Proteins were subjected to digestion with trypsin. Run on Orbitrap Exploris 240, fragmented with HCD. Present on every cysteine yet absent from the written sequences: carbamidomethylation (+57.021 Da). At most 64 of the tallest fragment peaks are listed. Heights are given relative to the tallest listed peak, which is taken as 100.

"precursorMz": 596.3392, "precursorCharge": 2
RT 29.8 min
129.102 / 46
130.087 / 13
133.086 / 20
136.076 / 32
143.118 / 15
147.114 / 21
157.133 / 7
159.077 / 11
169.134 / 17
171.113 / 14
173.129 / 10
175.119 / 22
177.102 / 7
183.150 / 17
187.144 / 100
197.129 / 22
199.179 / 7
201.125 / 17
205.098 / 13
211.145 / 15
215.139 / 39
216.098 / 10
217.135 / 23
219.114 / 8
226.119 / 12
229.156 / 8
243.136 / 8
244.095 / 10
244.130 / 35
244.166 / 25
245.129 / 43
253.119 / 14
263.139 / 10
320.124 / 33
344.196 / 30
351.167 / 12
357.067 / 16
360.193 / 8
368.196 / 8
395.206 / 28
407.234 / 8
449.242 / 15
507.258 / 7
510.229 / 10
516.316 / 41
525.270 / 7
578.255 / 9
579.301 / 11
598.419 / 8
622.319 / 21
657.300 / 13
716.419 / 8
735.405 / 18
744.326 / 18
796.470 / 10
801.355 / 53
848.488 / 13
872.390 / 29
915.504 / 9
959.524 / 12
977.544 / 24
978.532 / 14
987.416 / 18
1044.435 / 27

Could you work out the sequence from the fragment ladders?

The 2+ precursor ion, m/z 596.3392, has neutral mass 1190.664 Da.

From the C-terminus, the y series, with water plus one proton (19.018) as its origin:
y1 147.114: +128.096 = K
y2 244.166: +97.052 = P
y3 407.234: +163.068 = Y
y5 622.319: +215.085 = a gap that could be N + T, or Q + S
y6 735.405: +113.086 = L/I
y7 848.488: +113.083 = L/I
y8 977.544: +129.056 = E
Subtract the last y ion from the whole peptide (MH+): 214.13 = a gap that could be L/I + T

Together the steps give [214.13]ELL[215.085]YPK, with each open stretch written as its mass. Leu and Ile weigh the same, so both are written L.

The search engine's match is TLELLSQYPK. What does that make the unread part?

214.13 = TL (calculated 214.132)
215.085 = SQ (calculated 215.091)
The whole peptide comes to 1190.655 Da, against 1190.664 measured.

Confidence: almost certain
Annotated peaks:
| m/z | ion |
|---|---|
| 129.10 | y1-H2O |
| 130.09 | y1-NH3 |
| 136.08 | immonium Y |
| 147.11 | y1 |
| 187.14 | a2 |
| 197.13 | b2-H2O |
| 215.14 | b2 |
| 244.17 | y2 |
| 407.23 | y3 |
| 622.32 | y5 |
| 735.41 | y6 |
| 848.49 | y7 |
| 959.52 | y8-H2O |
| 977.54 | y8 |